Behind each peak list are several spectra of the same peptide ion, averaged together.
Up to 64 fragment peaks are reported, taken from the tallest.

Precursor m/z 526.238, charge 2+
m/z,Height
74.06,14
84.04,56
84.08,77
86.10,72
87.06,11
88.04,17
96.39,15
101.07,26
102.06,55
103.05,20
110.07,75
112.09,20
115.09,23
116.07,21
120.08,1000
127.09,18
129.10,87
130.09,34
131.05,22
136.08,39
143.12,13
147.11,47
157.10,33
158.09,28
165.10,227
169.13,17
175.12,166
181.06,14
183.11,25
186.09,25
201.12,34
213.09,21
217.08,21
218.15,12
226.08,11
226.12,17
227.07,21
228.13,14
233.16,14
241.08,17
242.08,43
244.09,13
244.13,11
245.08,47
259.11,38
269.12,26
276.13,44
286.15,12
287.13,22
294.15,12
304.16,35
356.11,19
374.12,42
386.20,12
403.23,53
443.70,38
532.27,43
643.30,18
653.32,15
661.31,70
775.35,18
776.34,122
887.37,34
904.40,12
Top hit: FQDEEVQ[Deamidated]R (prob. 0.99)
Modifications: deamidation on Q7 | Theoretical neutral mass: 1050.4618 Da | Backbone bonds with an ion: 7 of 7 | Source protein: Chaperone protein DnaK (dnaK, P0A6Y8) | Location: 77-84
Identified fragments:
- 84.04: immonium E-H2O
- 88.04: immonium D
- 101.07: immonium Q
- 102.06: immonium E
- 112.09: immonium R-NH3
- 120.08: immonium F
- 158.09: y1-NH3
- 175.12: y1
- 217.08: int DE-CO
- 227.07: int DE-H2O
- 244.09: int QD
- 245.08: int DE
- 276.13: b2
- 286.15: y2-H2O
- 287.13: y2-NH3
- 304.16: y2
- 356.11: int DEE-H2O
- 374.12: int DEE
- 386.20: y3-NH3
- 403.23: y3
- 443.70: y7-H2O 2+
- 532.27: y4
- 643.30: y5-H2O
- 661.31: y5
- 776.34: y6
- 887.37: y7-NH3
- 904.40: y7

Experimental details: Sample: Escherichia coli. Fragmentation type: HCD.